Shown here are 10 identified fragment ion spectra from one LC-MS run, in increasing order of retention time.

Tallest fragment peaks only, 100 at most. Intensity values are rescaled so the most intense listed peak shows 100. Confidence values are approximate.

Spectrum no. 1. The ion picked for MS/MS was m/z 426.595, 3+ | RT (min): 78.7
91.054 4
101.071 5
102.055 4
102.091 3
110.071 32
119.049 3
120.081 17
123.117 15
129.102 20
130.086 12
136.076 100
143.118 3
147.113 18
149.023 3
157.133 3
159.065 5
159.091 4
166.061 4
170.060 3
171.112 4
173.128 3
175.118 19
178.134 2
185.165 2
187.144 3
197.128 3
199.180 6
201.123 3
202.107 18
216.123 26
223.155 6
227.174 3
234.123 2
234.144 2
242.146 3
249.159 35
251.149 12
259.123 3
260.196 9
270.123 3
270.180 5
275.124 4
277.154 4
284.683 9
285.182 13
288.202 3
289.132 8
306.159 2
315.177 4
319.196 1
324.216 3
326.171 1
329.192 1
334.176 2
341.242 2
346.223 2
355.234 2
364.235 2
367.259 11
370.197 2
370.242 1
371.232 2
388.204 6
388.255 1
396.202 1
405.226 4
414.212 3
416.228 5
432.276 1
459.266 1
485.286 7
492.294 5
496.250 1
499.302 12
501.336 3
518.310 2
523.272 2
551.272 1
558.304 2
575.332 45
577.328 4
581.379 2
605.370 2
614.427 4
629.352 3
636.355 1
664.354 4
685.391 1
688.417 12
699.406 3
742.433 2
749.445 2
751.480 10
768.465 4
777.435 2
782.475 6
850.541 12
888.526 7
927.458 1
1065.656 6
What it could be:
1) LYLHHLLQIK [near certain]
Intensity explained: 41%
Labelled peaks: 101.07 is imm Q, 110.07 is imm H, 129.10 is y1-H2O, 130.09 is y1-NH3, 136.08 is imm Y, 147.11 is y1, 249.16 is a2, 260.20 is y2, 277.15 is b2, 355.23 is internal LLQ, 364.24 is internal HLL, 370.24 is y3-H2O, 371.23 is y3-NH3, 388.26 is y3, 414.21 is internal YLH, 492.29 is internal HLLQ, 501.34 is y4, 551.27 is internal YLHH, 614.43 is y5, 636.36 is a5, 664.35 is b5, 749.45 is a6, 751.48 is y6, 777.44 is b6, 888.53 is y7

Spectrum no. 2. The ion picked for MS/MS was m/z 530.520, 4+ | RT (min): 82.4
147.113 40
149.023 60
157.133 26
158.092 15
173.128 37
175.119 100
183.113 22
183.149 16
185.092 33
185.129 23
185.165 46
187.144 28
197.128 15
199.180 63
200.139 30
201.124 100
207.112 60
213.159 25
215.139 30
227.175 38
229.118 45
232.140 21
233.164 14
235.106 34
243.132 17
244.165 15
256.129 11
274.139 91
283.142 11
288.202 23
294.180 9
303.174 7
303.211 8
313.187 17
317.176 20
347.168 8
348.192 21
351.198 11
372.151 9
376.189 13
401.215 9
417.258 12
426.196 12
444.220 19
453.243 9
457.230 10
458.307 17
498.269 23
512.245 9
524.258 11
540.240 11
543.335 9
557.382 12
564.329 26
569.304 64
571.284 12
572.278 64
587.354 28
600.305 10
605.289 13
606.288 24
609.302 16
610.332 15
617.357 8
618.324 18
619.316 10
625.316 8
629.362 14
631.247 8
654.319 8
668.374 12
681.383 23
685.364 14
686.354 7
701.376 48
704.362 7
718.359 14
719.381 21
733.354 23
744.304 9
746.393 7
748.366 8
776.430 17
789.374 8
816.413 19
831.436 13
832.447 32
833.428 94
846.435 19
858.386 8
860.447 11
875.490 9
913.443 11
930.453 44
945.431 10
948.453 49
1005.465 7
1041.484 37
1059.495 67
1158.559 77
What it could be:
1) AYLIEANSVVENDHFNKR [near certain]
Intensity explained: 25%
Labelled peaks: 158.09 is y1-NH3, 175.12 is y1, 207.11 is a2, 235.11 is b2, 303.21 is y2, 348.19 is b3, 351.20 is y5 2+, 417.26 is y3, 564.33 is y4, 571.28 is y9-NH3 2+, 701.38 is y5, 816.41 is y6, 913.44 is y7-NH3, 930.45 is y7, 1041.48 is y8-H2O, 1059.50 is y8, 1158.56 is y9

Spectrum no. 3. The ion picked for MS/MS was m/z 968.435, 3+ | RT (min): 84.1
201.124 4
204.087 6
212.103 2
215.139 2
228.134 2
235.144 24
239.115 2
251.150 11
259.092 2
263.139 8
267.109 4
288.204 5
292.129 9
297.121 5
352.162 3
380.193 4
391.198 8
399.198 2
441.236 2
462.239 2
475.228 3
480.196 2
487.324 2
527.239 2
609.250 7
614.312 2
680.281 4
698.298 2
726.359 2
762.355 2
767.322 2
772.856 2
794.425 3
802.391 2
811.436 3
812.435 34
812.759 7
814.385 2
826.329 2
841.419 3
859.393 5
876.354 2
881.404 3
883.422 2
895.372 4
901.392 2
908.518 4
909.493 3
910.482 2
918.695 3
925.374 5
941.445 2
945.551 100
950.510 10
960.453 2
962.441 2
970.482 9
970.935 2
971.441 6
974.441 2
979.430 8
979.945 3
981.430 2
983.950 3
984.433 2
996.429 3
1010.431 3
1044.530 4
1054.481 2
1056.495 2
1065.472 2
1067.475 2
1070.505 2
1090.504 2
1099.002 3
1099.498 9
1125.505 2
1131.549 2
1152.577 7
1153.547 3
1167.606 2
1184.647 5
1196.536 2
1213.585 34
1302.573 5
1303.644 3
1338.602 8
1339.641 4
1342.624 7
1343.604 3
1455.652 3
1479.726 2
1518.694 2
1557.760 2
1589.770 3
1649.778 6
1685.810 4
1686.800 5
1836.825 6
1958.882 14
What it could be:
1) VYQAGGMPGGMHEASGAGGGSGKGPTIEEVD [very likely]
Intensity explained: 14%
Labelled peaks: 235.14 is a2, 263.14 is b2, 391.20 is b3, 462.24 is b4, 802.39 is y7, 859.39 is y8, 901.39 is b10-NH3, 962.44 is precursor-H2O 3+, 970.48 is y9-NH3, 984.43 is y21-H2O 2+, 1044.53 is y10, 1099.00 is y24 2+, 1131.55 is y11, 1836.83 is y20-H2O

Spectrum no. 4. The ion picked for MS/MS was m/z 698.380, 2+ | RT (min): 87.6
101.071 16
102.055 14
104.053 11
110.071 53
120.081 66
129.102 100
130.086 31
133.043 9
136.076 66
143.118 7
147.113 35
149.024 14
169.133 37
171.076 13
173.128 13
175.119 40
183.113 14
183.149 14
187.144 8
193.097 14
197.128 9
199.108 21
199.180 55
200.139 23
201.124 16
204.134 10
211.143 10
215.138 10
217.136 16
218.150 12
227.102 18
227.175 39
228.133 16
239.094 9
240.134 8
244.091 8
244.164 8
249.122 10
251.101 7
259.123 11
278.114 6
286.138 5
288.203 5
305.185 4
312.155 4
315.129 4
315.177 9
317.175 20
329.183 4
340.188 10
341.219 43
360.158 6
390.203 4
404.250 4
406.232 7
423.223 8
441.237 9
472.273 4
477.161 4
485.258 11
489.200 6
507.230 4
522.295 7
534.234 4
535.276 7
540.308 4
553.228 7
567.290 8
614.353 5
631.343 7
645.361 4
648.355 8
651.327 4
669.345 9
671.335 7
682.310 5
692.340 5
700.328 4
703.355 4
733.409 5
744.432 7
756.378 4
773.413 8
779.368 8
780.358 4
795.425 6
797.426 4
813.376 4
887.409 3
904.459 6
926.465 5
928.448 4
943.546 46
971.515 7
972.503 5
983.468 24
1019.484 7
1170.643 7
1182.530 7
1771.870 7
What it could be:
1) KLEVMFIETSAK [near certain]
Intensity explained: 26%
Labelled peaks: 102.06 is imm E, 104.05 is imm M, 120.08 is imm F, 129.10 is y1-H2O, 130.09 is y1-NH3, 147.11 is y1, 200.14 is y2-H2O, 201.12 is y2-NH3, 218.15 is y2, 305.19 is y3, 406.23 is y4, 535.28 is y5, 648.36 is y6, 795.43 is y7, 926.47 is y8

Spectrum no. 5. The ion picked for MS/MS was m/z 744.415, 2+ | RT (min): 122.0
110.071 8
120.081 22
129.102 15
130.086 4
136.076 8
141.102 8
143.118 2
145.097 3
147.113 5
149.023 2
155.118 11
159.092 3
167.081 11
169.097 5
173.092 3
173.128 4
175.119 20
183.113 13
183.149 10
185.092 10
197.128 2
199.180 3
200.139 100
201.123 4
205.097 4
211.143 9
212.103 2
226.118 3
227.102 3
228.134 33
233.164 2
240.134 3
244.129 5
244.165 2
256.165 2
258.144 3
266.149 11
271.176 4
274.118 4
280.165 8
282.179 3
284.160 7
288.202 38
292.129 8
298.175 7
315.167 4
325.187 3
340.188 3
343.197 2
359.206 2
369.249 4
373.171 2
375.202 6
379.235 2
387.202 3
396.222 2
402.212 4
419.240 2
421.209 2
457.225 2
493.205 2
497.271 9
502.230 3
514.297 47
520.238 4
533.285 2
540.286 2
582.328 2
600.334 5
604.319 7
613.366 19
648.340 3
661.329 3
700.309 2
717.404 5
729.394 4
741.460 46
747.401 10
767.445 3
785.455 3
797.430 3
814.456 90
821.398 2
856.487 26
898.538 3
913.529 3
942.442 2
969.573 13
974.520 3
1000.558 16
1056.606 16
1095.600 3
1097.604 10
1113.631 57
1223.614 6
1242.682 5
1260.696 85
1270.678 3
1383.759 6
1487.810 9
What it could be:
1) NIFGSLDKVPELR [near certain]
Intensity explained: 61%
Labelled peaks: 120.08 is imm F, 173.13 is internal SL-CO, 175.12 is y1, 183.11 is internal SL-H2O, 197.13 is internal VP, 200.14 is a2, 201.12 is internal SL, 205.10 is internal FG, 227.10 is internal PE, 228.13 is b2, 240.13 is internal GSL-H2O, 244.13 is internal DK, 258.14 is internal GSL, 271.18 is y2-NH3, 274.12 is internal FGS-H2O, 288.20 is y2, 292.13 is internal FGS, 340.19 is internal PEL, 343.20 is internal DKV, 373.17 is internal GSLD, 375.20 is b3, 497.27 is y4-NH3, 502.23 is b5-NH3, 514.30 is y4, 613.37 is y5, 741.46 is y6, 856.49 is y7, 969.57 is y8, 974.52 is b9, 1056.61 is y9, 1113.63 is y10, 1242.68 is y11-H2O, 1260.70 is y11, 1487.81 is precursor

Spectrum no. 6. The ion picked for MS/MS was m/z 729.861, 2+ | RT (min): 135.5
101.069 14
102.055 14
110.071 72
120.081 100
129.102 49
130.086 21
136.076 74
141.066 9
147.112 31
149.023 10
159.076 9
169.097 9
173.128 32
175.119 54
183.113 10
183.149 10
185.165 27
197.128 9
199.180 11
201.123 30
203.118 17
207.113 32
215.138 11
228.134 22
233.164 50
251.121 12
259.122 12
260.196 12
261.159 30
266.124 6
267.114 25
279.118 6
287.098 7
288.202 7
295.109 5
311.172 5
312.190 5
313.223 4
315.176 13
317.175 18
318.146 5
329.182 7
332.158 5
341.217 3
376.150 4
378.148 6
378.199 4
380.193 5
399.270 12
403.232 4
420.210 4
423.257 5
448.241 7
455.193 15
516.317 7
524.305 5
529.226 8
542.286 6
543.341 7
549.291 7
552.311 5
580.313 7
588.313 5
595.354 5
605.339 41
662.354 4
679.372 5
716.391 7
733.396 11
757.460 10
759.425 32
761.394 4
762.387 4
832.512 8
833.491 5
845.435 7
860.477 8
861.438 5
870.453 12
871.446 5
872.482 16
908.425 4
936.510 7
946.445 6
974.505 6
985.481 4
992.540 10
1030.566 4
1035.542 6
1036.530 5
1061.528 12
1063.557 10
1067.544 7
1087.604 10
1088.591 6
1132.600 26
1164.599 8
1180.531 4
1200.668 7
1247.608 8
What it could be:
1) MYTAC(+57.02)GAVFLLGR [very likely]
Intensity explained: 23%
Labelled peaks: 120.08 is imm F, 136.08 is imm Y, 175.12 is y1, 228.13 is internal GAV, 267.11 is a2, 295.11 is b2, 378.15 is b3-H2O, 832.51 is y8, 992.54 is y9, 1063.56 is y10, 1164.60 is y11

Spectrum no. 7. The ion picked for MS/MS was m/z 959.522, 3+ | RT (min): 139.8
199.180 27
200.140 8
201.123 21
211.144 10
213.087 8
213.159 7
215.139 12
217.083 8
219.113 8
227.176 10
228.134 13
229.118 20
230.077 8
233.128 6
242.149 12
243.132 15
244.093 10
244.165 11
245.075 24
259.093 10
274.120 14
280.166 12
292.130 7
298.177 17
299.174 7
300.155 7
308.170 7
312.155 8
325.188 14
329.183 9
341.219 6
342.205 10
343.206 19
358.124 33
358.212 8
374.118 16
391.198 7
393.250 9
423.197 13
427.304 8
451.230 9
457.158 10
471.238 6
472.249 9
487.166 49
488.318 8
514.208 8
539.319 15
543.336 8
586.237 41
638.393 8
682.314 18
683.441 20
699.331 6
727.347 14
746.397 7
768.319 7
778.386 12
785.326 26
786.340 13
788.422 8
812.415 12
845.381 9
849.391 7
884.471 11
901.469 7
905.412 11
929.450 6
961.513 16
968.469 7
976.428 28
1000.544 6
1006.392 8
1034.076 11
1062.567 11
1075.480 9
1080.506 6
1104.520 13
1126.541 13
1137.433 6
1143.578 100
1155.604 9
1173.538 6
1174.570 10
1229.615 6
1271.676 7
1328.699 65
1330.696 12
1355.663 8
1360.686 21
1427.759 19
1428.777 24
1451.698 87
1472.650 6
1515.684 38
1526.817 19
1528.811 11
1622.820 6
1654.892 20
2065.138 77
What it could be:
1) LLDGGENLPLSIQVVGKPYHEETVLR [very likely]
Intensity explained: 33%
Labelled peaks: 199.18 is a2, 227.18 is b2, 230.08 is internal DGG, 244.09 is internal GGE, 280.17 is internal PLS-H2O, 298.18 is internal PLS, 325.19 is internal NLP, 329.18 is internal SIQ, 341.22 is internal IQV, 342.21 is b3, 488.32 is y4, 539.32 is internal PLSIQ, 682.31 is b7-NH3, 699.33 is b7, 746.40 is y6, 812.42 is b8, 1126.54 is y9-NH3, 1143.58 is y9, 1271.68 is y10, 1328.70 is y11, 1427.76 is y12, 1526.82 is y13, 1654.89 is y14, 2065.14 is y18

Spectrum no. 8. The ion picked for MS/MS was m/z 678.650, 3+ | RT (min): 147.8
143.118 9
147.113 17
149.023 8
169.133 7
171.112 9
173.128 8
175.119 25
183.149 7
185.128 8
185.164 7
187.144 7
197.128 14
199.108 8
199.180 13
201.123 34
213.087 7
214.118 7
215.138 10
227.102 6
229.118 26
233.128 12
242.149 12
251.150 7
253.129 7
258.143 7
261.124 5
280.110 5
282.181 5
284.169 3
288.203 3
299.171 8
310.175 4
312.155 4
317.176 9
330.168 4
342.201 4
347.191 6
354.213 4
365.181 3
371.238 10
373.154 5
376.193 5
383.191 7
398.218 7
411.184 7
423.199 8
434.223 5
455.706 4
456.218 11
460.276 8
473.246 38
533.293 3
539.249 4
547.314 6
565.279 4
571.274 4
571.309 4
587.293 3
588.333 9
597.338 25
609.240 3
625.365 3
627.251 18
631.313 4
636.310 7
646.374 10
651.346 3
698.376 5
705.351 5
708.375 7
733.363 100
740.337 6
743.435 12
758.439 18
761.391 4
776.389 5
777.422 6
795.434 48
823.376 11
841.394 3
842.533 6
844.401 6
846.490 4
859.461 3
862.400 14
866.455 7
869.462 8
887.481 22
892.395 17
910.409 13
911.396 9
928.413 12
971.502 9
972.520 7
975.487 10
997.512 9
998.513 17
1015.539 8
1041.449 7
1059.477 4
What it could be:
1) HSWTDLTSMLEPYPSGGR [near certain]
Intensity explained: 31%
Labelled peaks: 175.12 is y1, 312.16 is internal TDL-H2O, 330.17 is internal TDL, 376.19 is y4, 423.20 is y8-NH3 2+, 455.71 is b8-H2O 2+, 456.22 is y5-NH3, 473.25 is y5, 609.24 is b5-H2O, 627.25 is b5, 636.31 is y6, 733.36 is y7, 740.34 is b6, 823.38 is b7-H2O, 841.39 is b7, 844.40 is y8-H2O, 862.40 is y8, 910.41 is b8-H2O, 928.41 is b8, 975.49 is y9, 1041.45 is b9-H2O

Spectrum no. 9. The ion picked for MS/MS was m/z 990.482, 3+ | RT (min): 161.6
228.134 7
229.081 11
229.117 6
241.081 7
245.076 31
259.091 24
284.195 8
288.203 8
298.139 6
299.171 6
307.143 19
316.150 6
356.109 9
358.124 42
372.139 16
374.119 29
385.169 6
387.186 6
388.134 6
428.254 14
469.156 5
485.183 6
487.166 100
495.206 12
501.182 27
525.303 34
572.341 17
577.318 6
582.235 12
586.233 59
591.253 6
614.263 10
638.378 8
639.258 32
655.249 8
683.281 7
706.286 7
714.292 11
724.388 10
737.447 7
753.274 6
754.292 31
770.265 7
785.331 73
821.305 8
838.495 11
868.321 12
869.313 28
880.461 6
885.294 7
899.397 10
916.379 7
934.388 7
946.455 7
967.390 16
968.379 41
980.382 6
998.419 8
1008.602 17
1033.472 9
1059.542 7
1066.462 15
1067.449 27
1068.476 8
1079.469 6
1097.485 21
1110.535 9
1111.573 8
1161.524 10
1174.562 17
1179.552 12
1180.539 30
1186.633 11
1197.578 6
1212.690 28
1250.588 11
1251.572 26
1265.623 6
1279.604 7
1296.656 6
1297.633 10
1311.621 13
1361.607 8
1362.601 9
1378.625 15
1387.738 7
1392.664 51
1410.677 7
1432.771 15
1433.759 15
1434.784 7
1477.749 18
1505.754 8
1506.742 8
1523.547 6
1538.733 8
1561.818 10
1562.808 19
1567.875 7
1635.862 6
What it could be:
1) ALSDLSYSDNENVEGYGFGLTVVNHIR [very likely]
Intensity explained: 9%
Labelled peaks: 288.20 is y2, 387.19 is b4, 638.38 is y5, 737.45 is y6, 838.50 is y7, 1008.60 is y9, 1066.46 is b10, 1110.54 is y20 2+, 1212.69 is y11, 1432.77 is y13, 1561.82 is y14

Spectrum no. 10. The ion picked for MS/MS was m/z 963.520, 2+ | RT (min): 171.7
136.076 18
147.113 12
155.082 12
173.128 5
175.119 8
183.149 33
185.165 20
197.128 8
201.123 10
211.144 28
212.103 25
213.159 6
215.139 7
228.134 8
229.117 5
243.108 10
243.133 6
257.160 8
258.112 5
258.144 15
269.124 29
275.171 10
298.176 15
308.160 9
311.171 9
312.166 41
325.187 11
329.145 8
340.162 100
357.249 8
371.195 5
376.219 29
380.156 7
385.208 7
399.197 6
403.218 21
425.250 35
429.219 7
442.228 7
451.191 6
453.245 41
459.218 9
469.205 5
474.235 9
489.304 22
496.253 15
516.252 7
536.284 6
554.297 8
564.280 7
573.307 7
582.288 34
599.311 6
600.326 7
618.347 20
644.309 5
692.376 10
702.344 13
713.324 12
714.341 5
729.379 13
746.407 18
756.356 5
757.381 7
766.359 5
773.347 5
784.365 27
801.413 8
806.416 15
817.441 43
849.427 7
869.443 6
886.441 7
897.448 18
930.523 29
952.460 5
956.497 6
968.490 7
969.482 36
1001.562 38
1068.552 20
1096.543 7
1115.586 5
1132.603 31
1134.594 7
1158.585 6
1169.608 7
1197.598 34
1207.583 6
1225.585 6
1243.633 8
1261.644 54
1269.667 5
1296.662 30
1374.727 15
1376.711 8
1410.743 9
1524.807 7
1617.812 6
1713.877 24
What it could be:
1) LVPGGGAIEMALAQELTQK [near certain]
Intensity explained: 45%
Labelled peaks: 147.11 is y1, 185.17 is a2, 212.10 is internal PGG, 213.16 is b2, 243.11 is internal GGGA, 257.16 is y2-H2O, 258.14 is y2-NH3, 269.12 is internal PGGG, 275.17 is y2, 311.17 is internal VPGG, 329.15 is internal AQE, 340.16 is internal PGGGA, 371.20 is internal QEL, 376.22 is y3, 442.23 is internal LAQE, 453.25 is internal PGGGAI, 489.30 is y4, 618.35 is y5, 729.38 is y6-NH3, 746.41 is y6, 817.44 is y7, 930.52 is y8, 1001.56 is y9, 1115.59 is y10-NH3, 1132.60 is y10, 1243.63 is y11-H2O, 1261.64 is y11, 1374.73 is y12, 1713.88 is y17

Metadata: This sample is of Schistosoma mansoni origin. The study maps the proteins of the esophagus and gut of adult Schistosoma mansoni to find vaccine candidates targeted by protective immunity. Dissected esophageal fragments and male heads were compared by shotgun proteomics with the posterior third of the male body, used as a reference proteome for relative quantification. Sample conditions: material: male head; time: adult, 45 days after mouse infection; sex: male. Cleaved with trypsin.